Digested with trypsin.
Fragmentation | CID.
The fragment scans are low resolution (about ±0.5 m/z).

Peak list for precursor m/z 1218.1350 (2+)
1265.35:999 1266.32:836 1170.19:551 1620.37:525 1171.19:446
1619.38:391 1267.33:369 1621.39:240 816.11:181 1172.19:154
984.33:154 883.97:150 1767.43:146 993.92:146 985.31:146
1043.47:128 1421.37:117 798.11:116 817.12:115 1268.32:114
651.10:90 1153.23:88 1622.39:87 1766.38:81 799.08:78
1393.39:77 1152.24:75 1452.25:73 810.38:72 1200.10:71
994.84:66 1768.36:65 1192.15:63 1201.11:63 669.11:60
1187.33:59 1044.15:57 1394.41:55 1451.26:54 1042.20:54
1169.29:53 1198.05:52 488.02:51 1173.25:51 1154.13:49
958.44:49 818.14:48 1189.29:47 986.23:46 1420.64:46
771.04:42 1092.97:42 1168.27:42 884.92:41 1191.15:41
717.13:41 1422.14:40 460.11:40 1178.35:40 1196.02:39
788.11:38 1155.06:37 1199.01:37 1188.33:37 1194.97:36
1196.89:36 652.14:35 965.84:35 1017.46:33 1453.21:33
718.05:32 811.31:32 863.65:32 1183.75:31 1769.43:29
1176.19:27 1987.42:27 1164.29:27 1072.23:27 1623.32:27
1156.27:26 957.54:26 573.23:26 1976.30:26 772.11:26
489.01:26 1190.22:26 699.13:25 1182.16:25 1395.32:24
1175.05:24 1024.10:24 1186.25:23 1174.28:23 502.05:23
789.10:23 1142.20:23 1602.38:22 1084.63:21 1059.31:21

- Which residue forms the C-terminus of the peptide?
  R (arginine).

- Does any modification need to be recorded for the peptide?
  No reportable modification.

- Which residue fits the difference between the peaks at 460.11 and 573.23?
  The distance between the peaks is 113.12, which fits the residue mass of leucine or isoleucine (L/I), 113.08.

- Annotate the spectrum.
    460.11 y(4)
  488.02 b(5)-18
  573.23 y(5)
  651.10 b(6)-18
  652.14 b(6)-18 M+1
  788.11 a(7)
  798.11 b(7)-18
  799.08 b(7)-18 M+1
  816.11 b(7)
  817.12 b(7) M+1
  883.97 y(17)^2+
  984.33 y(10)
  993.92 y(19)^2+
  1024.10 b(9)-18
  1042.20 b(9)
  1043.47 y(20)^2+
  1152.24 b(10)-18
  1153.23 b(10)-17
  1154.13 b(10)-17 M+1
  1168.27 y(12)
  1170.19 b(10)
  1171.19 b(10) M+1
  1265.35 y(13)
  1266.32 y(13) M+1
  1393.39 y(14)
  1394.41 y(14) M+1
  1619.38 y(16)

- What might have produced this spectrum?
  SYVVGYFPEQPPSPGSGLLSVVR
Assignment confidence: 99%

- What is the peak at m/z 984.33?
  Peak m/z 984.33 -> y(10): the last 10 residues (PGSGLLSVVR), charge 1+.

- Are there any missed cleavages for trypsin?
  None present.

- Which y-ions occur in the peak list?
  y4, y5, y10, y12, y13, y14, y16, y17, y19 and y20.

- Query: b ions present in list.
  b7, b9 and b10.